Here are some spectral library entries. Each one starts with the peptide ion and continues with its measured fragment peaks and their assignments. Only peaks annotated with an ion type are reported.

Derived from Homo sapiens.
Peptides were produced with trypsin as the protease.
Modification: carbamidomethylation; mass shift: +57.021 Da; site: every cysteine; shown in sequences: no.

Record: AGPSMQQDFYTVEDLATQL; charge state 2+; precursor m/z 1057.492
344.1777	300	y3-NH3
361.2112	653	y3
401.1994	839	internal DLAT
432.2438	968	y4
445.1899	276	internal TVED
545.3251	452	y5
572.2475	301	b6
660.3534	488	y6
700.3098	346	b7
815.3331	285	b8
1048.4851	395	parent-H2O^2
1048.9821	866	parent-NH3^2
1125.4739	863	b10
1208.4896	451	b11-H2O
1226.5057	999	b11
1308.5679	424	b12-NH3
1325.5724	929	b12
1454.6339	515	b13
Reliability: 0.99